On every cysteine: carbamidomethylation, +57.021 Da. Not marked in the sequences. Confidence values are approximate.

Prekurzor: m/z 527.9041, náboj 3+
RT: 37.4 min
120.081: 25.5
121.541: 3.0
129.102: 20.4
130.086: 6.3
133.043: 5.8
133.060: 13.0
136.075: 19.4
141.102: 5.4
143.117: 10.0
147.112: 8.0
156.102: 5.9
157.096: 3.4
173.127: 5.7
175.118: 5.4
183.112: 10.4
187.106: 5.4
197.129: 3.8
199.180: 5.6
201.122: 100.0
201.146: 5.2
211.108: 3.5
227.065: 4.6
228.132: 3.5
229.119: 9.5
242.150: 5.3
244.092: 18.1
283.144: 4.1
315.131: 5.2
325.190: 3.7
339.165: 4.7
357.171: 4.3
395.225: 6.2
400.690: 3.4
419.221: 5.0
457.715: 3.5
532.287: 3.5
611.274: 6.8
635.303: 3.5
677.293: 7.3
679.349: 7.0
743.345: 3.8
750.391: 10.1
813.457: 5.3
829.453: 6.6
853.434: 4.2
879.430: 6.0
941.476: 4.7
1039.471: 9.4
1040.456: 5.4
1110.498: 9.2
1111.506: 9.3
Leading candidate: DIDQACEAFHTFK
P(correct): 99%
Modifications: only the fixed ones | Formula: C69H100N18O23S | Theoretical neutral mass: 1580.6929 Da | Precursor mass error: -1.6 ppm | Matched intensity: 61% | Protein's organism: Caenorhabditis elegans | Order not shown by the fragments: D1-I2, D3-Q4, T11-F12
Ion assignments:
120.081  F immonium
129.102  y1-18
130.086  y1-17
133.043  C(cam) immonium
147.112  y1
201.122  a2
211.108  b2-18
229.119  b2
244.092  int(DQ)
315.131  int(DQA)
395.225  y3
532.287  y4
611.274  y10-17^2+
677.293  y11^2+
679.349  y5
750.391  y6
879.430  y7
1039.471  y8
1110.498  y9
1111.506  y9 iso1

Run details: Sample: Caenorhabditis elegans. Conditions of this sample: material: embryos; treatment: heat stress (26 °C); extract: GFP-Trap immunoprecipitation. The protease used was trypsin. Fragmentation by HCD; spectra measured on Orbitrap Exploris 480.